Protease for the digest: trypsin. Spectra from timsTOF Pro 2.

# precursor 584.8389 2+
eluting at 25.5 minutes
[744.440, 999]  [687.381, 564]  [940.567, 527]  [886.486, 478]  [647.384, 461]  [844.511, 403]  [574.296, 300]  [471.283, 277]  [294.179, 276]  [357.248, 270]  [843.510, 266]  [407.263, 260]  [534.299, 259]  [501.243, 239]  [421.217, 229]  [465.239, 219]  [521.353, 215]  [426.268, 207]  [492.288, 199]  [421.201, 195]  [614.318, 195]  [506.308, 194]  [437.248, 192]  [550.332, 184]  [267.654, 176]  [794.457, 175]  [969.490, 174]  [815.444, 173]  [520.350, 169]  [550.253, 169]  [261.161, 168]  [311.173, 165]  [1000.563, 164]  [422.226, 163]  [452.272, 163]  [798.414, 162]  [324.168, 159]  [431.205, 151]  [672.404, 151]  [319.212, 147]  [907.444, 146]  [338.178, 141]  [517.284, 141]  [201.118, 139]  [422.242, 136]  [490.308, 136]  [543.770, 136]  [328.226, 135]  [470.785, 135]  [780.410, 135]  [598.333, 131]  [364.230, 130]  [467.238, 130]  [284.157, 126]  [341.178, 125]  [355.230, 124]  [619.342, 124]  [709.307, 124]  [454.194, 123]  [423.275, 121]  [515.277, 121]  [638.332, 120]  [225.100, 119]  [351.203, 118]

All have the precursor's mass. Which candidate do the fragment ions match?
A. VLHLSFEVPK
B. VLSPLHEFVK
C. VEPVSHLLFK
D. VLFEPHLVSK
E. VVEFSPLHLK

VEPVSHLLFK, listed as C.

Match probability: 99%
Ions assigned:
mz,ion
294.179,y2
407.263,y3
470.785,y8 2+
520.350,y4
744.440,y6
843.510,y7
940.567,y8
Probably co-isolated: AVLAQLGC[+57.0215]PIK (2+, m/z 585.34): y3 357.248, y4 517.284, y6 687.381, y7 815.444, y8 886.486